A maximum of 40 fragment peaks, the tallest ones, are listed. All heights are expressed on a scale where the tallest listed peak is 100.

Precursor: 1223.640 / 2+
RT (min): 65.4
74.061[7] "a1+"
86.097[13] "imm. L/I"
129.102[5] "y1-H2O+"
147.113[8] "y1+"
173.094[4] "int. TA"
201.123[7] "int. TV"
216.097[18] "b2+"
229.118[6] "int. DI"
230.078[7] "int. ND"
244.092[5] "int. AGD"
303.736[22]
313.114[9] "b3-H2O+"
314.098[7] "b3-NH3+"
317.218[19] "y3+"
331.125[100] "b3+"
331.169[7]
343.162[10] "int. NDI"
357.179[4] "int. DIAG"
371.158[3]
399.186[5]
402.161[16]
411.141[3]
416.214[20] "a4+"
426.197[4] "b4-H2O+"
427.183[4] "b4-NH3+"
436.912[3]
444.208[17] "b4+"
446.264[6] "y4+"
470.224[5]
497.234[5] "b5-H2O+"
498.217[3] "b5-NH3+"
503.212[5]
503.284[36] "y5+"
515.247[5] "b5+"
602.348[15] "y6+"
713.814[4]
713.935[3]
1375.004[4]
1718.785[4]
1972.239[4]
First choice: TNDIAGDGTTTATVLTQAIVGEGLK [high, 90%]
Matched intensity: 80%
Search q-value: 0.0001
Precursor neutral mass: 2445.265 Da
Residues the ladder does not order: T1-N2, G6-I19, G23-L24

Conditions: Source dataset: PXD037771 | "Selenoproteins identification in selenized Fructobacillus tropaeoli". Taxonomy: Fructobacillus tropaeoli. The sample: strain: CRL 2034; material: cell-free extract; medium: MRSf; time: 24 h growth; extract: size-exclusion chromatography selenium peak fraction, trypsin digest. The peptides come from proteins digested with trypsin. Run on Q Exactive HF, fragmented with HCD.